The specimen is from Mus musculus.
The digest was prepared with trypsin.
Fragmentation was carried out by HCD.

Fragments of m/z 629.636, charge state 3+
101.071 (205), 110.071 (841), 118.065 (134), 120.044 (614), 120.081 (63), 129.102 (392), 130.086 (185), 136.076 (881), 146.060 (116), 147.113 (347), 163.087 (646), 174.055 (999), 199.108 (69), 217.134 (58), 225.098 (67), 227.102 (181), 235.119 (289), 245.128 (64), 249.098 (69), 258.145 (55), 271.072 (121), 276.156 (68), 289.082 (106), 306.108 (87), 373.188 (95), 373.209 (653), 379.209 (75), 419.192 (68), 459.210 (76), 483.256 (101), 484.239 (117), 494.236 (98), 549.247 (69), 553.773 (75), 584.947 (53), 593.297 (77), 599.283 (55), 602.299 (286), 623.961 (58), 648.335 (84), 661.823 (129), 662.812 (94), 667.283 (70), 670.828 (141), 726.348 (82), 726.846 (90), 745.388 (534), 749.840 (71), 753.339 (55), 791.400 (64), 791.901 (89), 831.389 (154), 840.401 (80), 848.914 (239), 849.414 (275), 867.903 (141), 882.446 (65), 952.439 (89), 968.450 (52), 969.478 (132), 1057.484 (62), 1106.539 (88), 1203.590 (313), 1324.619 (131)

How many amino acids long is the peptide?
It contains 15 residues.

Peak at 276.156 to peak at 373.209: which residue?
Taking the difference yields 97.053, in agreement with proline (P), residue mass 97.053.

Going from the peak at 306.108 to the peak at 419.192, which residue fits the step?
A residue mass of 113.084, that of leucine or isoleucine (L/I), matches the observed gap of 113.084.

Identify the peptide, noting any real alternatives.
* W(kyn)DLQHPHSHPFQPEK	probable

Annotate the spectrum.
| m/z | ion |
|---|---|
| 147.113 | y1 +K |
| 276.156 | y2 +E |
| 373.209 | y3 +P |
| 648.335 | y5 +FQ |
| 745.388 | y6 +P |
| 882.446 | y7 +H |
| 969.478 | y8 +S |
| 1106.539 | y9 +H |
| 553.773 | y9++ |
| 1203.590 | y10 +P |
| 602.299 | y10++ |
| 670.828 | y11++ +H |
| 791.400 | y13++ +LQ |
| 848.914 | y14++ +D |
| 306.108 | b2 +W(kyn)D |
| 419.192 | b3 +L |
| 129.102 | y1-H2O |
| 130.086 | y1-NH3 |
| 258.145 | y2-H2O |
| 483.256 | y4-H2O |
| 484.239 | y4-NH3 |
| 593.297 | y10-H2O++ |
| 661.823 | y11-H2O++ |
| 726.348 | y12-NH3++ |
| 840.401 | y14-NH3++ |
| 667.283 | b5-NH3 |
| 163.087 | a1 |
| 623.961 | p-NH3+++ |
| 199.108 | internal PE-CO |
| 217.134 | internal PF-CO |
| 225.098 | internal HS |
| 227.102 | internal PE |
| 235.119 | internal HP |
| 245.128 | internal PF |
| 373.188 | internal PFQ |
| 379.209 | internal LQH |
| 459.210 | internal HPHS |
| 494.236 | internal DLQH |
| 599.283 | internal PFQPE |
| 101.071 | immonium Q |
| 110.071 | immonium H |
| 120.081 | immonium F |
| 726.846 | y12-NH3++ isotope |
| 791.901 | y13++ isotope |
| 849.414 | y14++ isotope |

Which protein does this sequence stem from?
Hepatocyte growth factor-like protein (Mst1, P26928), residues 215 to 229.

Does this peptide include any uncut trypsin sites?
Zero.

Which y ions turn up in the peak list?
y1, y2, y3, y5, y6, y7, y8, y9, y10, y11, y13 and y14.